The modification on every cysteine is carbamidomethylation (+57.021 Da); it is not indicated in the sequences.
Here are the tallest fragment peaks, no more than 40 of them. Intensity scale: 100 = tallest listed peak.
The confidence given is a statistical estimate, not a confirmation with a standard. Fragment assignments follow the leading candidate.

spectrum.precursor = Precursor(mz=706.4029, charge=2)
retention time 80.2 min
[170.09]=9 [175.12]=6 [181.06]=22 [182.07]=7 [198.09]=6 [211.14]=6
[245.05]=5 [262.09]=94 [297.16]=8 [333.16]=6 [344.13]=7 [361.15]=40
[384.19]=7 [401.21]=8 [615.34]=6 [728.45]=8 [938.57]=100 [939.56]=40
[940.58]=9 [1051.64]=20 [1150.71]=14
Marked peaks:
y1: 175.12
y3: 401.21
y5: 615.34
y8: 938.57
y9: 1051.64
y10: 1150.71
b2: 262.09
b3: 361.15
y3-NH3: 384.19
b2-CH4SO: 198.09
b2-NH3: 245.05
b3-CH4SO: 297.16
b3-NH3: 344.13
a3: 333.16
internal-LP: 211.14
Possible sequences: {"NM(ox)VLPLLTLPER": "99%"}
Modified residues: oxidation on M2
Formula: C63H110N16O18S
Organism: Streptococcus pneumoniae
Precursor neutral mass: 1410.791 Da

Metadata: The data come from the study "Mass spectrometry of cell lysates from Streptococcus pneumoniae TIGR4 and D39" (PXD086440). Species listed for the study: Streptococcus pneumoniae TIGR4 and Streptococcus pneumoniae D39. Recorded for this sample: strain: TIGR4; genotype: wild type; material: cell lysate; extract: size-exclusion fractions 4-5, >10 kDa, SDS-PAGE band. enzyme=trypsin. Acquisition instrument: Q Exactive HF.